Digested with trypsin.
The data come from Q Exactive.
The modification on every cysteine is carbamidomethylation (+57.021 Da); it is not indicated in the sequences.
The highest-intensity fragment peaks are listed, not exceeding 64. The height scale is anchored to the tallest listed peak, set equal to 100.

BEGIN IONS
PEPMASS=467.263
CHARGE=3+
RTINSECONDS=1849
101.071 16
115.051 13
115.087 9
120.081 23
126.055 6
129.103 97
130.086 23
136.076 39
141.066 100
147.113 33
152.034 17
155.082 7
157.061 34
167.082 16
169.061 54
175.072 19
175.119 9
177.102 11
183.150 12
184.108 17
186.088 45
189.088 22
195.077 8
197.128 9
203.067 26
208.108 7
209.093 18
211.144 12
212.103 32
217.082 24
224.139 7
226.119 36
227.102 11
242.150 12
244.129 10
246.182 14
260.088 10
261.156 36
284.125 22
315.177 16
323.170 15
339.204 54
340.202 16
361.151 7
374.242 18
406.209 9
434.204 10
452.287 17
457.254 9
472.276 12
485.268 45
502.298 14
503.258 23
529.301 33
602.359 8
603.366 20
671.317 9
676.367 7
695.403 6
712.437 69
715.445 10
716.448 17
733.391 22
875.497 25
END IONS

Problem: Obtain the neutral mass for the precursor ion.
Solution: First m/z − 1.00728, then × 3: 1398.767 Da.

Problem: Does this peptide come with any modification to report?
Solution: None to report.

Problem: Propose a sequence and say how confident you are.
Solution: ANPNKYPLQLNK
ID confidence: secure

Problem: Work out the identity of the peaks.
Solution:
y1	147.113
y2	261.156
y3	374.242
y4	502.298
y6	712.437
y7	875.497
b2	186.088
y1-H2O	129.103
y1-NH3	130.086
y2-NH3	244.129
y4-NH3	485.268
y6-NH3	695.403
b2-NH3	169.061
b6-NH3	671.317
PLQ internal	339.204
NKY internal	406.209
PLQL internal	452.287
PNKY internal	503.258
imm. Q	101.071
imm. Y	136.076
Further peaks fit a co-eluting peptide: SDGFGPEVK (2+, m/z 468.23): b2 203.067, y2 246.182, b3 260.088, y4 472.276, y5 529.301, y6 676.367, y7 733.391